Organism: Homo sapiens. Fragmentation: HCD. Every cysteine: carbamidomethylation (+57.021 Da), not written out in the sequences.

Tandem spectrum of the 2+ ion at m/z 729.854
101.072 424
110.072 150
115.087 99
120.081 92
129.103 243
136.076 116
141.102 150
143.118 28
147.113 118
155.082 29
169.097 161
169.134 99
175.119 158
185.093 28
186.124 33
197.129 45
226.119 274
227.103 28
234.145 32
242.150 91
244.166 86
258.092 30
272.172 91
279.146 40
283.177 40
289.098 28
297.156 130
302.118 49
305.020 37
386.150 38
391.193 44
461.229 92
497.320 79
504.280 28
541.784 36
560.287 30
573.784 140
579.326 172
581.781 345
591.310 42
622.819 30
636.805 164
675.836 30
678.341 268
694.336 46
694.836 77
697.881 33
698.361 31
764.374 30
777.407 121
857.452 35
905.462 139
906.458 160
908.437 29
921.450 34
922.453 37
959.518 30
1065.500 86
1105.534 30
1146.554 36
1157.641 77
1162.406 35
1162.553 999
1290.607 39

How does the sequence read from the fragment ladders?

Precursor at m/z 729.854 and 2+, hence neutral mass 1457.693 Da.

y series, reading in from the C-terminus, initial value water plus a proton (19.018):
y1 175.119: +156.101 = R
y3 391.193: +216.074 = possibly D + T, or E + S (order not shown)
y4 504.280: +113.087 = L/I
y5 591.310: +87.030 = S
y6 678.341: +87.031 = S
y7 777.407: +99.066 = V
y8 905.462: +128.055 = Q
y9 1065.500: +160.038 = C(+57.02)
y10 1162.553: +97.053 = P
y11 1290.607: +128.054 = Q
Last y ion to whole peptide (MH+): 168.09 = possibly A + P (order not shown)

b ions in order from the N-terminus, measured from a proton (1.007):
b2 169.097: +168.090 = possibly A + P (order not shown)
b3 297.156: +128.059 = Q

These singly charged ions give only part of the sequence: [gap 168.090]QPCQVSSL[gap 216.074]R. Each L may be isoleucine.

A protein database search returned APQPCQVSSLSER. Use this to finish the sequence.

The gap of 168.090 is AP, calculated 168.090.
The gap of 216.074 is SE, calculated 216.075.
The whole peptide comes to 1457.693 Da, against 1457.693 measured.

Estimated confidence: 99%
Fragment annotation:
- 101.072: imm. Q
- 141.102: a2
- 169.097: b2
- 175.119: y1
- 226.119: PQ internal
- 258.092: PC internal
- 279.146: b3-H2O
- 289.098: CQ internal
- 297.156: b3
- 386.150: QPC internal
- 391.193: y3
- 504.280: y4
- 581.781: y10++
- 591.310: y5
- 636.805: y11-H2O++
- 678.341: y6
- 694.336: y12++
- 694.836: y12++ 13C
- 777.407: y7
- 905.462: y8
- 906.458: y8 13C
- 1065.500: y9
- 1162.553: y10
- 1290.607: y11